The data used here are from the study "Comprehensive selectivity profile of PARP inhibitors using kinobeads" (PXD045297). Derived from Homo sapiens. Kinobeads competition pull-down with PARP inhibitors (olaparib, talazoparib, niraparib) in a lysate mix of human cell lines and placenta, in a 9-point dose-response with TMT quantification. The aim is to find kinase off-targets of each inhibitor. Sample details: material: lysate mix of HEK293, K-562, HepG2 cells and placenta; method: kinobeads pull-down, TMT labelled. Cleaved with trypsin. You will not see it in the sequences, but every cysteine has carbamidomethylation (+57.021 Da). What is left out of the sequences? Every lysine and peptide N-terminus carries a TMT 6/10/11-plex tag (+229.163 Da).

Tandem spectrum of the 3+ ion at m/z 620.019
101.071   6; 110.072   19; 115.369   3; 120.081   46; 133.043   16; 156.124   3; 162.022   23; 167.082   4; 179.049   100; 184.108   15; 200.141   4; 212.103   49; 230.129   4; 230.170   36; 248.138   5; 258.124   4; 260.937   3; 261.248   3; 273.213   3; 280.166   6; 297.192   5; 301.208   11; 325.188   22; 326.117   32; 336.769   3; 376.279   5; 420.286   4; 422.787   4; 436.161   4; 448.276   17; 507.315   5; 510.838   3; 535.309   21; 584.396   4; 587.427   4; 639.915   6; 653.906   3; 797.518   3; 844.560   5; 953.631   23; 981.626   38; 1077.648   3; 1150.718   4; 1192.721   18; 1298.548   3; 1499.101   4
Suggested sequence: KLSGHPNIVQFC (prob. 99%)
Chemical formula: C78[13C]8H138N20[15N]2O21S; Monoisotopic mass: 1857.0337 Da; Backbone bonds with an ion: 6 of 11; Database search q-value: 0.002; From protein: Cyclin-G-associated kinase (GAK, O14976); Protein positions: 91-102; Taxon: Homo sapiens; Peptide ends: one end was not made by the enzyme; Residues whose order the peaks leave open: L2-G4, P6-N7, I8-Q10
Annotated peaks: 101.071 Imm-Q, 110.072 Imm-H, 120.081 Imm-F, 133.043 Imm-C(cam), 179.049 y1, 184.108 int(PN-28), 212.103 int(PN), 230.170 tag ion, 325.188 int(PNI), 326.117 y2, 422.787 b4^2, 436.161 y3-18, 587.427 b1, 844.560 b4, 953.631 a5, 981.626 b5, 1192.721 b7